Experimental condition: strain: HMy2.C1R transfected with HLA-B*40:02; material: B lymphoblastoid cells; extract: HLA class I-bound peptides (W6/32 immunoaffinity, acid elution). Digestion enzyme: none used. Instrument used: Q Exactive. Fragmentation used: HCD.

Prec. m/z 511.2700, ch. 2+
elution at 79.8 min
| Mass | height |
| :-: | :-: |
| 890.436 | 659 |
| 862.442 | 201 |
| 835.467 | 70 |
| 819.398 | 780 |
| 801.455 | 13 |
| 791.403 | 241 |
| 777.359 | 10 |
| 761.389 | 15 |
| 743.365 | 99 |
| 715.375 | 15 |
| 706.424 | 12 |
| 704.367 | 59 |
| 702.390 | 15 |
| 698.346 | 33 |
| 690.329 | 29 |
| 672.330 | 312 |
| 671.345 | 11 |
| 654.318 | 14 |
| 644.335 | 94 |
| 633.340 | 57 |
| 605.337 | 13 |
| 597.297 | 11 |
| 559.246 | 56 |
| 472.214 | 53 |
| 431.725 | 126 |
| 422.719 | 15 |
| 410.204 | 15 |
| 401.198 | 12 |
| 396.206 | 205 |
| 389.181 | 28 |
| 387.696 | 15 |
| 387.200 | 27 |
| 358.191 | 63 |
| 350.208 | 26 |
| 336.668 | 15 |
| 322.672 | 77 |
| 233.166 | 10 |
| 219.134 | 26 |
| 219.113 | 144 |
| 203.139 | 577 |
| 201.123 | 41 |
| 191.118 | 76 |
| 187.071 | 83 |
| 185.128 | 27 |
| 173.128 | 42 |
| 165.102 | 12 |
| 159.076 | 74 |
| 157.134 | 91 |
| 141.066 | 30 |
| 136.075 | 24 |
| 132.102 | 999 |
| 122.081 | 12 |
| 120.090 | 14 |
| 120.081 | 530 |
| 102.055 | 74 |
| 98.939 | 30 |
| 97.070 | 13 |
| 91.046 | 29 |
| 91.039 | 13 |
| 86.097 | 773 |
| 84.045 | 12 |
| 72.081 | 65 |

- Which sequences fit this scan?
  GEERSLFAL
Confidence: secure, 99%

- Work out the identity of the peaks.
  y1 at 132.102, y2 at 203.139, y3 at 350.208, y6 at 706.424, y7 at 835.467, b2 at 187.071, b4 at 472.214, b5 at 559.246, b6 at 672.330, b6^2+ at 336.668, b7 at 819.398, b7^2+ at 410.204, b8 at 890.436, y2-H2O at 185.128, b6-H2O at 654.318, b7-H2O^2+ at 401.198, a2 at 159.076, a6 at 644.335, a7 at 791.403, a8 at 862.442, int SL-CO at 173.128, int FA-CO at 191.118, int SL at 201.123, int FA at 219.113, Imm-E-H2O at 84.045, Imm-L/I at 86.097, Imm-E at 102.055, Imm-F at 120.081

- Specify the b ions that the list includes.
  b2, b4, b5, b6, b7 and b8.

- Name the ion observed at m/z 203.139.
  m/z 203.139 is due to y2, that is, the last 2 residues (AL), charge 1+.